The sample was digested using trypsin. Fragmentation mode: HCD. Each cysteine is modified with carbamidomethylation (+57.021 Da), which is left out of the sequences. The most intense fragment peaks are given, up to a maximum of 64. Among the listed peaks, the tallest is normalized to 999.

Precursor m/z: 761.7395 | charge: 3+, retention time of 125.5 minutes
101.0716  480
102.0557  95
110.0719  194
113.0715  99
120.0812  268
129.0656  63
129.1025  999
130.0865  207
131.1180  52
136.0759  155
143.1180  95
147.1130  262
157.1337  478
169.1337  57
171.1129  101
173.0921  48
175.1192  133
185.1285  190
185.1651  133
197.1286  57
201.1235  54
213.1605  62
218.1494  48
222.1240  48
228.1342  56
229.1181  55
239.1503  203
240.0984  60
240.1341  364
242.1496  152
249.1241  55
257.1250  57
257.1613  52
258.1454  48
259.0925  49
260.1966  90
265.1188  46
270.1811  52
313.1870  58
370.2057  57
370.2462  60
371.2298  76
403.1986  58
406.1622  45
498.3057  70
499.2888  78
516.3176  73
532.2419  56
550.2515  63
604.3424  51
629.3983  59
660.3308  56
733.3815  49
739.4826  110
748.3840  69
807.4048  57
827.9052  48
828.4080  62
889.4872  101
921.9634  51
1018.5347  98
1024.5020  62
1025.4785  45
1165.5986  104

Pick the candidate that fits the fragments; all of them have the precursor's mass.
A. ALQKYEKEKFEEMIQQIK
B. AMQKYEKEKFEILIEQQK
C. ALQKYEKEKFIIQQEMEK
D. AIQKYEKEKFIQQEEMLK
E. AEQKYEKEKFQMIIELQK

A, peptide ALQKYEKEKFEEMIQQIK.

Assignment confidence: 0.99
Assigned peaks:
147.1130 → y1
260.1966 → y2
516.3176 → y4
629.3983 → y5
889.4872 → y7
1018.5347 → y8
1165.5986 → y9
921.9634 → y14 2+
185.1285 → b2
313.1870 → b3
604.3424 → b5
733.3815 → b6
827.9052 → b13 2+
129.1025 → y1-H2O
130.0865 → y1-NH3
370.2462 → y3-H2O
371.2298 → y3-NH3
498.3057 → y4-H2O
499.2888 → y4-NH3
157.1337 → a2
370.2057 → int. IQQ
406.1622 → int. FEE
550.2515 → int. YEKE
101.0716 → Imm-Q
102.0557 → Imm-E
120.0812 → Imm-F
136.0759 → Imm-Y
828.4080 → b13 2+ 13C